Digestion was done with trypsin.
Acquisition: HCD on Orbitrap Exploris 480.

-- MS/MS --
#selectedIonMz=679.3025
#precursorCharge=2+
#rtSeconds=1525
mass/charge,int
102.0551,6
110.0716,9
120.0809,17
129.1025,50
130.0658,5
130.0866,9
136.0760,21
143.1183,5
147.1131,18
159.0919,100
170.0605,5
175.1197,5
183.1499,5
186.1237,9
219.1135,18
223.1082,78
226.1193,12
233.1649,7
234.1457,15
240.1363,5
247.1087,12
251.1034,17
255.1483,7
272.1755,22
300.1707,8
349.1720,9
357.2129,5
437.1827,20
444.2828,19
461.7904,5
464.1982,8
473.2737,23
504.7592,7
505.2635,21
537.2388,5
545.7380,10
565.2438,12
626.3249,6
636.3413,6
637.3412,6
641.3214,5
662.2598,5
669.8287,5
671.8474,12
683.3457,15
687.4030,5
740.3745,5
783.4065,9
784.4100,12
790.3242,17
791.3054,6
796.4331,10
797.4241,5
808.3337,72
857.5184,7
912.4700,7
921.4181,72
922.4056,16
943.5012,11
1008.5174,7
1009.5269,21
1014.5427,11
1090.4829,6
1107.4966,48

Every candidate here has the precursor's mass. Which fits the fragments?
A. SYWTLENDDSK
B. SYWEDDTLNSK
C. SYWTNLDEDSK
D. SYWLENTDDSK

Candidate D. Matched b and y ions per candidate: 8 for A, 6 for B, 7 for C and 10 for D.

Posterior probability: 0.99
What each peak is:
  147.1131 y1
  234.1457 y2
  349.1720 y3
  464.1982 y4
  565.2438 y5
  808.3337 y7
  921.4181 y8
  1107.4966 y9
  251.1034 b2
  437.1827 b3
  129.1025 y1-H2O
  130.0866 y1-NH3
  662.2598 y6-NH3
  790.3242 y7-H2O
  791.3054 y7-NH3
  545.7380 y9-NH3++
  223.1082 a2
  272.1755 internal WL-CO
  300.1707 internal WL
  102.0551 imm. E
  136.0760 imm. Y
  159.0919 imm. W